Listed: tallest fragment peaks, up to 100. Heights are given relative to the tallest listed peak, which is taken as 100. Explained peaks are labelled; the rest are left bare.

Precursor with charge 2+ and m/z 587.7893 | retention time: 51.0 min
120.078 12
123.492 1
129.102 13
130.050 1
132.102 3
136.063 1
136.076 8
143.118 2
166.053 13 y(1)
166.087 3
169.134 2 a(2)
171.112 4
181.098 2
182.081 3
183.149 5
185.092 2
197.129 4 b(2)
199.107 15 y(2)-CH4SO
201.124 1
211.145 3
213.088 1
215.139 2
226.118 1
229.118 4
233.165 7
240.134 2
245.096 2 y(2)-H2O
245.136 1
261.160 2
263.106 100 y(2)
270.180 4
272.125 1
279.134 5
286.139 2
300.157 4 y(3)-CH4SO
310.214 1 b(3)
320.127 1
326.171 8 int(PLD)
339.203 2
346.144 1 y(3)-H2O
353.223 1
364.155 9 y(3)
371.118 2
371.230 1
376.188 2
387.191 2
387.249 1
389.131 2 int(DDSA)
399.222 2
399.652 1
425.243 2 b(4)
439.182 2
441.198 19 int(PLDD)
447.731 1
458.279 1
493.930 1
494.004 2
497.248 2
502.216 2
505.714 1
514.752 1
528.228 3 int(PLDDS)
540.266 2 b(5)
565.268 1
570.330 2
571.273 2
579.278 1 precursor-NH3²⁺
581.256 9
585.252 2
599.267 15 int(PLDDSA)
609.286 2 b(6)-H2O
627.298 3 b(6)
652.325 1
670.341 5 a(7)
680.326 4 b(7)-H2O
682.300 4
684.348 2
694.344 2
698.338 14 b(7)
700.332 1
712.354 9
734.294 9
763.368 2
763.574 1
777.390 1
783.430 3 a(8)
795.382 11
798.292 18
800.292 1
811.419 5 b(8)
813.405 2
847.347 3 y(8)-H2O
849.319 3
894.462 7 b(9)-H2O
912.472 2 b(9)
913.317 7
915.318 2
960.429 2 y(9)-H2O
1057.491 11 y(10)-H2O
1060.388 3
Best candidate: VPLDDSAITPM[Oxidation]
Estimated probability: 99%
Alternatives: none close
PTMs: oxidation on M11; Theoretical neutral mass: 1173.5587 Da; Error: +4.5 ppm; Explained intensity: 54%; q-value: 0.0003; Protein match: Integrator complex subunit 6 (INTS6, Q9UL03); Residues: 189-199; Organism: Homo sapiens; Order not fixed by the main ion series: V1-P2

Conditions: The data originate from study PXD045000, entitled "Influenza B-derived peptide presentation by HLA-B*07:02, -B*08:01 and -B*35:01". Sampled organism(s): Homo sapiens. The study identifies influenza B virus peptides presented by HLA-B*07:02, -B*08:01 and -B*35:01, using C1R B-lymphoblastoid cells transfected with each allele, infected with influenza B or left uninfected, and profiling HLA class I immunopeptidomes. This deposit holds the uninfected C1R.B*07:02 and C1R.B*35:01 samples, each split into 9 peptide fraction pools. Conditions of this sample: strain: C1R.B*35:01; material: B-lymphoblastoid cells; genotype: transfected with HLA-B*35:01; treatment: uninfected; extract: HLA class I peptides immunopurified with W6/32 antibody; fraction: pool 8. Sample preparation did not include digestion with a protease. Analysis was carried out on Q Exactive.